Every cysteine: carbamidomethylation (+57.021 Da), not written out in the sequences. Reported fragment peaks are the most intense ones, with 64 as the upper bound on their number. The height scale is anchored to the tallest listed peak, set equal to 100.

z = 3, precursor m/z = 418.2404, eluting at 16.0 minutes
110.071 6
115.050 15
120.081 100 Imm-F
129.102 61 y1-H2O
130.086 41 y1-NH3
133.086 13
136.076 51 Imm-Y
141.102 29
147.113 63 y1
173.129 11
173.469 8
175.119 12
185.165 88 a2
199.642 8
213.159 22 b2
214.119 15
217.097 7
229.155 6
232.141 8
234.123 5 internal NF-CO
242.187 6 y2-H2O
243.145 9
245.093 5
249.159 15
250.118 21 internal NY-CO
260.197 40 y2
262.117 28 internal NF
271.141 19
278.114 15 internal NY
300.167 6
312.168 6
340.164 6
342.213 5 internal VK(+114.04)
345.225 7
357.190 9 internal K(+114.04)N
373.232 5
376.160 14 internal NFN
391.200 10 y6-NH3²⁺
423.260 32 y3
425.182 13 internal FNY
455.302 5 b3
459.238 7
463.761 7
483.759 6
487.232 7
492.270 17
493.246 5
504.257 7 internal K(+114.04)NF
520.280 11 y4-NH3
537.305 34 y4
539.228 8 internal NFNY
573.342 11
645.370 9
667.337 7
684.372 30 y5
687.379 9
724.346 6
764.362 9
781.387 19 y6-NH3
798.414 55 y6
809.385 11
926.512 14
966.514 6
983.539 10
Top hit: IVK(+114.04)NFNYLK
Estimated probability: 0.99
PTMs: a diglycine remnant of ubiquitin on K3
Elemental formula: C59H93N15O15
Monoisotopic mass: 1251.6976 Da
Precursor mass error: +1.4 ppm
Explained intensity: 69%
Bond coverage: 7 of 8
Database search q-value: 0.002
Source protein: Cytochrome P450 2C29 (Cyp2c29, Q64458)
Measured neutral mass: 1251.699 Da

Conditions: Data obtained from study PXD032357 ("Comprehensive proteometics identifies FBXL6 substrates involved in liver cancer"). The specimen is from Mus musculus. Conditions of this sample: material: liver tissue; health: tumour-adjacent tissue. Protease used: trypsin. Spectra from Orbitrap Fusion, fragmentation method HCD.